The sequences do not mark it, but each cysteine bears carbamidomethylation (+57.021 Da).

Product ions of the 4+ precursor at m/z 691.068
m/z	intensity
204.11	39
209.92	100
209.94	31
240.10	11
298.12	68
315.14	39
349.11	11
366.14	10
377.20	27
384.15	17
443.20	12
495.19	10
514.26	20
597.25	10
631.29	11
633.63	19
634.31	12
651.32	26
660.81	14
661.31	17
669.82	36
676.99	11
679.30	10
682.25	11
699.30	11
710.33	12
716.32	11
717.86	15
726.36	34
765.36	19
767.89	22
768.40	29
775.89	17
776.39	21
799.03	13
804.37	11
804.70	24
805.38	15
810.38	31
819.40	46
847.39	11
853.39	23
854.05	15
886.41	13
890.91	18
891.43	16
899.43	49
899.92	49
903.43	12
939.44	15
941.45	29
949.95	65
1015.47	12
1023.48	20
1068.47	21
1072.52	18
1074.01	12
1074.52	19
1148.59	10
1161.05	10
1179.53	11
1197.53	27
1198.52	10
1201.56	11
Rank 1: WQQGN[+0.9840]TFTCSVLHEGLHNHHTEK (good, 85%) / WQQ[+0.9840]GNTFTCSVLHEGLHNHHTEK (speculative, 10%)
Too few site-determining ions to place the modification firmly.
PTMs: deamidation on N5 | Chemical formula: C119H173N37O38S | Monoisotopic mass: 2760.2463 Da | Explained intensity: 51%
Matched peaks (best match):
b2-NH3	298.12
b2	315.14
TCS internal	349.11
y3	377.20
b3	443.20
y4	514.26
b5-H2O	597.25
y16+++	633.63
y5	651.32
y11-H2O++	660.81
y11-NH3++	661.31
y11++	669.82
y12-NH3++	717.86
y12++	726.36
y6	765.36
y13++	775.89
y13++ 13C	776.39
y14++	819.40
y15-NH3++	890.91
y15-NH3++ 13C	891.43
y15++	899.43
y16-NH3++	941.45
y16++	949.95
y17++	1023.48
y9	1072.52
y18++	1074.01
y18++ 13C	1074.52
y10	1201.56

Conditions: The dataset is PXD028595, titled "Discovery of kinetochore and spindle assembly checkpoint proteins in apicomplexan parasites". Taxonomy: Plasmodium berghei anka. The study seeks kinetochore and spindle assembly checkpoint proteins in apicomplexan parasites, which lack most canonical kinetochore components. Tagged candidate proteins in Plasmodium berghei were immunoprecipitated and their interacting partners identified by LC-MS/MS, leading to nine new apicomplexan kinetochore proteins. On-bead reduction (DTE), alkylation (iodoacetamide) and overnight trypsin digestion in urea/ammonium bicarbonate, C18 desalting; nanoLC (Easy nLC 1000, 25 cm C18, 90 min) on Q Exactive HF, data-dependent HCD top 20. The sample: strain: ANKA; extract: immunoprecipitation (on-bead digest). Spectra were acquired on Q Exactive HF.